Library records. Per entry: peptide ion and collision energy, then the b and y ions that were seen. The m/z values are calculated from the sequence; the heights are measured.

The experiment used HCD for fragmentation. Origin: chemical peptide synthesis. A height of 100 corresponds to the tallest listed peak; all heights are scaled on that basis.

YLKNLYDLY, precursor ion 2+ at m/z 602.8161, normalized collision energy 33
#1 x 182.081; I 100; label y1
#2 x 277.155; I 15; label b2
#3 x 295.165; I 26; label y2
#4 x 405.250; I 6; label b3
#5 x 410.192; I 1; label y3
#6 x 455.737; I 14; label b7++
#7 x 519.293; I 29; label b4
#8 x 573.255; I 1; label y4
#9 x 632.377; I 31; label b5
#10 x 795.440; I 12; label b6
#11 x 910.467; I 78; label b7
#12 x 928.477; I 22; label y7
#13 x 1023.551; I 12; label b8
#14 x 1041.562; I 3; label y8

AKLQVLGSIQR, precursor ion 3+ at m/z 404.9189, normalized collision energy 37
#1 x 175.119; I 33; label y1
#2 x 200.139; I 17; label b2
#3 x 208.634; I 2; label y3++
#4 x 221.145; I 1; label b4++
#5 x 303.178; I 31; label y2
#6 x 313.223; I 7; label b3
#7 x 416.262; I 16; label y3
#8 x 441.282; I 12; label b4
#9 x 503.294; I 16; label y4
#10 x 540.350; I 10; label b5
#11 x 560.315; I 100; label y5
#12 x 673.399; I 13; label y6
#13 x 772.468; I 1; label y7

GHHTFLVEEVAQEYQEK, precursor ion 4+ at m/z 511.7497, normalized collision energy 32
#1 x 147.113; I 21; label y1
#2 x 276.155; I 13; label y2
#3 x 332.147; I 3; label b3
#4 x 347.177; I 15; label b6++
#5 x 396.711; I 38; label b7++
#6 x 404.214; I 9; label y3
#7 x 412.693; I 5; label y6++
#8 x 433.194; I 6; label b4
#9 x 461.233; I 65; label b8++
#10 x 497.746; I 3; label y8++
#11 x 525.754; I 100; label b9++
#12 x 567.277; I 47; label y4
#13 x 575.288; I 22; label b10++
#14 x 580.263; I 8; label b5
#15 x 610.807; I 3; label b11++
#16 x 693.347; I 29; label b6
#17 x 696.320; I 55; label y5
#18 x 792.415; I 34; label b7
#19 x 824.378; I 34; label y6
#20 x 895.416; I 23; label y7
#21 x 921.458; I 24; label b8
#22 x 1050.500; I 32; label b9

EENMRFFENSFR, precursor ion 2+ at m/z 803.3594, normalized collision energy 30
#1 x 175.119; I 63; label y1
#2 x 259.092; I 13; label b2
#3 x 322.187; I 12; label y2
#4 x 373.135; I 15; label b3
#5 x 409.219; I 11; label y3
#6 x 523.262; I 72; label y4
#7 x 617.295; I 11; label y9++
#8 x 652.305; I 27; label y5
#9 x 660.277; I 30; label b5
#10 x 674.317; I 90; label y10++
#11 x 738.838; I 100; label y11++
#12 x 799.373; I 32; label y6
#13 x 807.345; I 9; label b6
#14 x 946.442; I 78; label y7
#15 x 954.414; I 10; label b7
#16 x 1083.456; I 50; label b8
#17 x 1197.499; I 24; label b9
#18 x 1431.600; I 24; label b11